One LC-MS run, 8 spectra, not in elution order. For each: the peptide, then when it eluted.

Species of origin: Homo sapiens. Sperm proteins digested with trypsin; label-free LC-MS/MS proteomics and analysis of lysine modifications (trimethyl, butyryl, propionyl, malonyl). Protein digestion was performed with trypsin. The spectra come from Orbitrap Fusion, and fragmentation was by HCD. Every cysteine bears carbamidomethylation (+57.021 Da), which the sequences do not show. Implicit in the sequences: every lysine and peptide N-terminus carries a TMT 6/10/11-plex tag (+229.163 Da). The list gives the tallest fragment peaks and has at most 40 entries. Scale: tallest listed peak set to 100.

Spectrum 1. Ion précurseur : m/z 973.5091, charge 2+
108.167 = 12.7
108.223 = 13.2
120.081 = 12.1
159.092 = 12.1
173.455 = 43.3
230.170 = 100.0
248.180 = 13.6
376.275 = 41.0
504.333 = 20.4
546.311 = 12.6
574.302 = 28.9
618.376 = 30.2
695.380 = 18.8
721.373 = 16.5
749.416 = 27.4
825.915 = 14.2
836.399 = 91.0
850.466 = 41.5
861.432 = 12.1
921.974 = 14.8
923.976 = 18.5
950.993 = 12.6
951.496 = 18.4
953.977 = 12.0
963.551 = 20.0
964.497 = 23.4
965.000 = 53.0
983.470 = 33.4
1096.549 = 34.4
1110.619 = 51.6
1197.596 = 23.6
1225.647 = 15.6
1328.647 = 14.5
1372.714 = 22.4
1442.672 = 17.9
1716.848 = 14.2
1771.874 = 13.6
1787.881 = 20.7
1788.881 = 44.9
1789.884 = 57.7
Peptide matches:
#1 GTGEFDFLTMNQK: very high
Identified fragments:
  376.275 y_1
  504.333 y_2
  618.376 y_3
  749.416 y_4
  850.466 y_5
  963.551 y_6
  1110.619 y_7
  1225.647 y_8
  1372.714 y_9
  574.302 b_4
  721.373 b_5
  836.399 b_6
  983.470 b_7
  1096.549 b_8
  1197.596 b_9
  1328.647 b_10
  1442.672 b_11
  546.311 a_4
  964.497 parent-H2O^2
  965.000 parent-NH3^2
  120.081 immonium F
  230.170 cleaved tag
RT: 31.4 min

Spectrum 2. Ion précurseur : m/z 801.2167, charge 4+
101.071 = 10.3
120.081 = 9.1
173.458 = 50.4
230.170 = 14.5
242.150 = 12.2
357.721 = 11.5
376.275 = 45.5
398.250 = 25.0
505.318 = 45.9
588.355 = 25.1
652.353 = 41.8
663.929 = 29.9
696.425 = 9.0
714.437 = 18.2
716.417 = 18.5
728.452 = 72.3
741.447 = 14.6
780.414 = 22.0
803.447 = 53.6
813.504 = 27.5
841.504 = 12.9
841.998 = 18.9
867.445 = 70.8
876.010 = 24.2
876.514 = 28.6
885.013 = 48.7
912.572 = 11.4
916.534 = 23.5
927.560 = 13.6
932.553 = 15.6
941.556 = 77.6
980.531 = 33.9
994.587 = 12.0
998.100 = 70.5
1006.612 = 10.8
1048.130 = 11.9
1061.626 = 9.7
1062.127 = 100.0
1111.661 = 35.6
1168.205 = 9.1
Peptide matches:
#1 VGNLTVVGKEPESILQVLSQM(+15.99)EK: very high
Identified fragments:
  376.275 y_1
  505.318 y_2
  652.353 y_3
  780.414 y_4
  867.445 y_5
  980.531 y_6
  714.437 b_5
  813.504 b_6
  912.572 b_7
  663.929 b_9^2
  728.452 b_10^2
  841.504 b_12^2
  885.013 b_13^2
  941.556 b_14^2
  998.100 b_15^2
  1062.127 b_16^2
  1111.661 b_17^2
  1168.205 b_18^2
  588.355 y_3-CH4SO
  716.417 y_4-CH4SO
  803.447 y_5-CH4SO
  916.534 y_6-CH4SO
  696.425 b_5-H2O
  876.010 b_13-H2O^2
  932.553 b_14-H2O^2
  242.150 internal LQ
  101.071 immonium Q
  230.170 cleaved tag
  841.998 b_12^2 isotope
  876.514 b_13-H2O^2 isotope
RT: 33.9 min

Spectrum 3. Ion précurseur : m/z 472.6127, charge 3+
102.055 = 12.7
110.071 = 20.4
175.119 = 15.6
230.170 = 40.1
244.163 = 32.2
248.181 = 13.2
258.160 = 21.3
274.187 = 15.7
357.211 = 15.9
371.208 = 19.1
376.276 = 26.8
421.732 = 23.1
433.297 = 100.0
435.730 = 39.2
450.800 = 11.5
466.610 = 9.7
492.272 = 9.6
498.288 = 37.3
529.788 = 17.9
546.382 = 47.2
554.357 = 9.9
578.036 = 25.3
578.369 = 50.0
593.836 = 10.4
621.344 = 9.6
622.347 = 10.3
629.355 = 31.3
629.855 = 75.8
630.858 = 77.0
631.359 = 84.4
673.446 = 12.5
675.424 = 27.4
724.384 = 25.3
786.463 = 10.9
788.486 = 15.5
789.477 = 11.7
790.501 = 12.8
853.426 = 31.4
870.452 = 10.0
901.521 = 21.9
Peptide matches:
#1 REPEELGK: very high
Identified fragments:
  376.276 y_1
  433.297 y_2
  546.382 y_3
  675.424 y_4
  901.521 y_6
  258.160 b_2^2
  371.208 b_4^2
  870.452 b_5
  435.730 b_5^2
  492.272 b_6^2
  786.463 y_5-H2O
  498.288 b_2-NH3
  724.384 b_4-NH3
  853.426 b_5-NH3
  466.610 parent-H2O^3
  102.055 immonium E
  230.170 cleaved tag
RT: 14.3 min

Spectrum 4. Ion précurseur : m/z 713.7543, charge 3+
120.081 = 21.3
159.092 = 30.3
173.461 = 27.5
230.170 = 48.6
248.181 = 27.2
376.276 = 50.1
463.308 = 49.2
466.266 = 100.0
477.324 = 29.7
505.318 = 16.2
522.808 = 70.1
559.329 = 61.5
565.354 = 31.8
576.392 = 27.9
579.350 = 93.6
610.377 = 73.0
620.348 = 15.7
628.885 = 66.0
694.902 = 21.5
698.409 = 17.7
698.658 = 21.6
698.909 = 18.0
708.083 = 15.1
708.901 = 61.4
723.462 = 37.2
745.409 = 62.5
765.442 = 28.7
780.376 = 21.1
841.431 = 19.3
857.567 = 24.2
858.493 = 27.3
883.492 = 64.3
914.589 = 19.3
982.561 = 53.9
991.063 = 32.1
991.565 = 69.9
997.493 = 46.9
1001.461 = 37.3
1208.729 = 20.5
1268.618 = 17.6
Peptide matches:
#1 DNKDLIVCLFSK: very high
Identified fragments:
  376.276 y_1
  463.308 y_2
  610.377 y_3
  723.462 y_4
  883.492 y_5
  982.561 y_6
  1208.729 y_8
  466.266 b_4^2
  522.808 b_5^2
  579.350 b_6^2
  628.885 b_7^2
  708.901 b_8^2
  765.442 b_9^2
  708.083 parent-NH3^3
  120.081 immonium F
  230.170 cleaved tag
RT: 32.9 min

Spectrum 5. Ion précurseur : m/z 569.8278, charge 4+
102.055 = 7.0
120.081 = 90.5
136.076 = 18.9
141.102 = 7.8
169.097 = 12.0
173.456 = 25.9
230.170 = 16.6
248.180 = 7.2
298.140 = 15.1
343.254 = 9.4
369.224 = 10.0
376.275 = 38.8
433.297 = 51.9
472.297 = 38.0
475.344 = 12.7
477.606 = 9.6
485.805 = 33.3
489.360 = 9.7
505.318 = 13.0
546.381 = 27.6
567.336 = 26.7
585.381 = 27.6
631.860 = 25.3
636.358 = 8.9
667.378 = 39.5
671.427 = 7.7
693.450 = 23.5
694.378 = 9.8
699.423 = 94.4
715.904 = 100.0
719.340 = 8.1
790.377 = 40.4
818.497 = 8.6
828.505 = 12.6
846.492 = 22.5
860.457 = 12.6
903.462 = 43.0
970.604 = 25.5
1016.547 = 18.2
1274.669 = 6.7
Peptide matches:
#1 IEINFPAEYPFKPPR: very high
Identified fragments:
  369.224 y_3
  970.604 y_6
  485.805 y_6^2
  567.336 y_7^2
  631.860 y_8^2
  667.378 y_9^2
  715.904 y_10^2
  477.606 y_10^3
  343.254 b_1
  472.297 b_2
  585.381 b_3
  699.423 b_4
  846.492 b_5
  671.427 a_4
  818.497 a_5
  141.102 internal PA-CO
  169.097 internal PA
  298.140 internal PAE
  102.055 immonium E
  120.081 immonium F
  136.076 immonium Y
  230.170 cleaved tag
Probable second peptide in the scan: DTDTGALLFIGK [z=3] - y_1 376.275, y_2 433.297, y_3 546.381, y_4 693.450, b_5 719.340, b_6 790.377, b_7 903.462, b_8 1016.547
RT: 31.8 min

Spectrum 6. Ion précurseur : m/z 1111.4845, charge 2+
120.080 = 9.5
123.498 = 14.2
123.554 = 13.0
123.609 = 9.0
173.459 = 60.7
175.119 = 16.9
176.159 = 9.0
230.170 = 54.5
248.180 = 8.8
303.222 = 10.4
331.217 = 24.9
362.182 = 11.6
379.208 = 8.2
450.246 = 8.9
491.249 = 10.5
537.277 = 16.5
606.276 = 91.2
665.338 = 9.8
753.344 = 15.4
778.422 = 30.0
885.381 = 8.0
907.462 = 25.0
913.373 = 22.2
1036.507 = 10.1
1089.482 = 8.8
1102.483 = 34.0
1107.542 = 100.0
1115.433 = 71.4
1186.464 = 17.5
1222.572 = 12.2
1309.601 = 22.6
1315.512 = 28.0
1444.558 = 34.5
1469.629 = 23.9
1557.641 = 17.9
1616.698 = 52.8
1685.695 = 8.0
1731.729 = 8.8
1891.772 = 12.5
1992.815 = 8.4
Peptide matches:
#1 TCDFCSDAEELQSAFGR: very high
Identified fragments:
  175.119 y_1
  379.208 y_3
  450.246 y_4
  537.277 y_5
  665.338 y_6
  778.422 y_7
  907.462 y_8
  1036.507 y_9
  1107.542 y_10
  1222.572 y_11
  1309.601 y_12
  1469.629 y_13
  1616.698 y_14
  1731.729 y_15
  1891.772 y_16
  331.217 b_1
  491.249 b_2
  606.276 b_3
  753.344 b_4
  913.373 b_5
  1115.433 b_7
  1186.464 b_8
  1315.512 b_9
  1444.558 b_10
  1557.641 b_11
  1685.695 b_12
  362.182 y_3-NH3
  303.222 a_1
  885.381 a_5
  1102.483 parent-H2O^2
  120.080 immonium F
  230.170 cleaved tag
RT: 31.3 min

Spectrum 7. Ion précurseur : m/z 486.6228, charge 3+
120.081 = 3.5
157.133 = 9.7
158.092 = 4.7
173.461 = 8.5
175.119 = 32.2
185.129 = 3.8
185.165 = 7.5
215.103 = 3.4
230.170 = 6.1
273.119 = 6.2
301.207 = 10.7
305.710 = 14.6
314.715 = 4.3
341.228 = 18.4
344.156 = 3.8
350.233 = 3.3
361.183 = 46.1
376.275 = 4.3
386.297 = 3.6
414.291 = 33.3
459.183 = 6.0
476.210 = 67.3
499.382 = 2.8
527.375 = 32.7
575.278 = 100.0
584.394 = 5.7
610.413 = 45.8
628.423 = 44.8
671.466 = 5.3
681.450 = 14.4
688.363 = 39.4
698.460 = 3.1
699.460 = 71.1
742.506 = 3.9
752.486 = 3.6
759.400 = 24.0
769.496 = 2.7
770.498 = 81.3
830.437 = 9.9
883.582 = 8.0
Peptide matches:
#1 AILTAAIVDADR: very high
Identified fragments:
  175.119 y_1
  361.183 y_3
  476.210 y_4
  575.278 y_5
  688.363 y_6
  759.400 y_7
  830.437 y_8
  301.207 b_1
  414.291 b_2
  527.375 b_3
  628.423 b_4
  699.460 b_5
  770.498 b_6
  883.582 b_7
  158.092 y_1-NH3
  273.119 y_2-NH3
  344.156 y_3-NH3
  459.183 y_4-NH3
  610.413 b_4-H2O
  681.450 b_5-H2O
  752.486 b_6-H2O
  386.297 a_2
  499.382 a_3
  671.466 a_5
  742.506 a_6
  157.133 internal AI-CO
  185.129 internal AI
  215.103 internal VD
  230.170 cleaved tag
RT: 29.2 min

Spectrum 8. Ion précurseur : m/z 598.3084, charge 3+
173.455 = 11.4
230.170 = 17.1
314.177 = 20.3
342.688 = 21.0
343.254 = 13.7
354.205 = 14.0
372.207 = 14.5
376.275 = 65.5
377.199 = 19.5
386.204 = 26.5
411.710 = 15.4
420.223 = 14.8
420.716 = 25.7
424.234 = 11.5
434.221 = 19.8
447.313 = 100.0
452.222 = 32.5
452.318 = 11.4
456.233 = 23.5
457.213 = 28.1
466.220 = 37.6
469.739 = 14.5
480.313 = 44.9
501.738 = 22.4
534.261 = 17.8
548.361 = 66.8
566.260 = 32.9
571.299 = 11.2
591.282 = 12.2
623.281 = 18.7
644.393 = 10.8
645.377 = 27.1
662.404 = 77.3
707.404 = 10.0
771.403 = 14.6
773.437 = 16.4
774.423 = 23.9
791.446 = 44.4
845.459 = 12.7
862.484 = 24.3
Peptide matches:
#1 IHM(+15.99)GSCAENTAK: very high
Identified fragments:
  376.275 y_1
  447.313 y_2
  548.361 y_3
  662.404 y_4
  791.446 y_5
  862.484 y_6
  343.254 b_1
  480.313 b_2
  314.177 b_3^2
  342.688 b_4^2
  771.403 b_5
  386.204 b_5^2
  466.220 b_6^2
  501.738 b_7^2
  566.260 b_8^2
  623.281 b_9^2
  644.393 y_4-H2O
  645.377 y_4-NH3
  773.437 y_5-H2O
  774.423 y_5-NH3
  845.459 y_6-NH3
  707.404 b_5-CH4SO
  377.199 b_5-H2O^2
  457.213 b_6-H2O^2
  452.318 a_2
  230.170 cleaved tag
RT: 11.4 min